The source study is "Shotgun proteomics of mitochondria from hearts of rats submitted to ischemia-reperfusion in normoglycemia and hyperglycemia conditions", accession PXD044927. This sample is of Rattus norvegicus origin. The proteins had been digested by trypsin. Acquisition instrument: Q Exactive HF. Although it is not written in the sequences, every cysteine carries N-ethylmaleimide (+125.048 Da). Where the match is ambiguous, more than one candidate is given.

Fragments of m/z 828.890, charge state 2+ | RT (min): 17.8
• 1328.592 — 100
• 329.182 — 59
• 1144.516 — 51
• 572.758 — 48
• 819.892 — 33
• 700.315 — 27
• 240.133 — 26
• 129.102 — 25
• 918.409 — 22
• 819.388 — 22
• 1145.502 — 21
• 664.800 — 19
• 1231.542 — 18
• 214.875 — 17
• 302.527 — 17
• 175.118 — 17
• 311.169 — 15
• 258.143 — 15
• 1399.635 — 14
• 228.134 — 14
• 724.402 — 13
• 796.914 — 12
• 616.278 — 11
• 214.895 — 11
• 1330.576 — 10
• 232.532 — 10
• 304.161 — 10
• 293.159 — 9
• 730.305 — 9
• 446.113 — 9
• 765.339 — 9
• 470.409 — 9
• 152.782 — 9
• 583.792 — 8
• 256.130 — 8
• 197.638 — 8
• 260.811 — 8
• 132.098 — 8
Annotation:
ion	m/z
y(12)	1328.592
b(3)	329.182
y(10)	1144.516
y(10)++	572.758
precursor-H2O++	819.892
y(13)++	700.315
b(2)-H2O	240.133
y(8)	918.409
y(12)++	664.800
y(11)	1231.542
y(1)	175.118
b(3)-H2O	311.169
b(2)	258.143
y(13)	1399.635
y(11)++	616.278
internal APS	256.130
Plausible peptides: {"EKAPSPEAEDEEVAR": 0.90}
Modifications: none
Monoisotopic mass: 1655.7639 Da
From protein: Retinol dehydrogenase 13 (Rdh13, A0ABK0LU16)
Protein positions: 311-325
Protein's organism: Rattus norvegicus
Residues whose order the peaks leave open: E1-K2, P6-E7, A8-A14